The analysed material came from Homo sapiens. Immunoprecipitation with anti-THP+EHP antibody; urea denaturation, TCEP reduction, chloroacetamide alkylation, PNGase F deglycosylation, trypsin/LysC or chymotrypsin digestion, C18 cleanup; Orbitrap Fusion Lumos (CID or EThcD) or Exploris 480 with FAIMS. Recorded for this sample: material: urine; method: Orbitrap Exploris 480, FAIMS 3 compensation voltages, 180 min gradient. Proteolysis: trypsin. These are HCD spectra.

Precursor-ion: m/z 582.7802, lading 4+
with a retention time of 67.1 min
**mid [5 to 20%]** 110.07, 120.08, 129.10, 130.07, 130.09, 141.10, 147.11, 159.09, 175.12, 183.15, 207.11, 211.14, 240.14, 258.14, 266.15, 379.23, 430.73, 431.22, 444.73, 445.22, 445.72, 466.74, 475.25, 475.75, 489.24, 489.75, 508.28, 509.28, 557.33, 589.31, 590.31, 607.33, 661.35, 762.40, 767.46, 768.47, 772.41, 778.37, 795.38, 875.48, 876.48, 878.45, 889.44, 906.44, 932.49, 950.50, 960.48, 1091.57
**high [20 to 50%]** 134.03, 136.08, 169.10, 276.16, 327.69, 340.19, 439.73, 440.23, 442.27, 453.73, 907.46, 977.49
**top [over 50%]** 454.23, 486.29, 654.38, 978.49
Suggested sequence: SFSQNC[Carbamidomethyl]DIYPGKDFVQPPTK
Certainty: 0.50
Peak annotations: 136.08 = imm. Y, 442.27 = y4, 129.10 = y1-H2O, 607.33 = y11++, 120.08 = imm. F, 147.11 = y1, 207.11 = a2, 130.09 = y1-NH3